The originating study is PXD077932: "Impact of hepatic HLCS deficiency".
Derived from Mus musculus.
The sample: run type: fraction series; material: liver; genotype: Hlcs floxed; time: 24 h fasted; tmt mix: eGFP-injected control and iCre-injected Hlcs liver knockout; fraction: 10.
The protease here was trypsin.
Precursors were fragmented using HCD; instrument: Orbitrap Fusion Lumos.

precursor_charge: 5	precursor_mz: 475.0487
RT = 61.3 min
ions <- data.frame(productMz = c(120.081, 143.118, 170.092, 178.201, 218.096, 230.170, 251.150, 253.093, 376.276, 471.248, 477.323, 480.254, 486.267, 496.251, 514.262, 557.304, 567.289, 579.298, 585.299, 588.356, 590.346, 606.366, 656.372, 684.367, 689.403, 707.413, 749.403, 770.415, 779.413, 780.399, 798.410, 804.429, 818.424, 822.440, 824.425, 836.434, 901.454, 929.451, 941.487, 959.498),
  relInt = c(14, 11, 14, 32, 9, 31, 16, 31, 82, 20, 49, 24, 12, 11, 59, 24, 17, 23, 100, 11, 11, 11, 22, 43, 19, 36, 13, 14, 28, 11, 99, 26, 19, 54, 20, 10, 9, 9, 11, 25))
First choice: ERVEAVNMAEGIIHDTETK[TMT6plex]
Probability: 99%
Not ruled out: none in contention
Chemical formula: C97[13C]4H168N27[15N]O35S | Calculated mass: 2370.2052 Da | Error: +0.8 ppm | Backbone bonds with an ion: 11 of 18 | Residues whose order the peaks leave open: E1-E4, A9-I13
Peak identities: 376.276 is y1 | 477.323 is y2 | 606.366 is y3 | 707.413 is y4 | 822.440 is y5 | 959.498 is y6 | 480.254 is y6^2+ | 514.262 is b4 | 585.299 is b5 | 684.367 is b6 | 798.410 is b7 | 929.451 is b8 | 588.356 is y3-H2O | 689.403 is y4-H2O | 804.429 is y5-H2O | 941.487 is y6-H2O | 471.248 is y6-H2O^2+ | 496.251 is b4-H2O | 567.289 is b5-H2O | 780.399 is b7-H2O | 486.267 is a4 | 557.304 is a5 | 656.372 is a6 | 770.415 is a7 | 901.454 is a8 | 251.150 is IH internal | 253.093 is HD internal | 230.170 is intact tag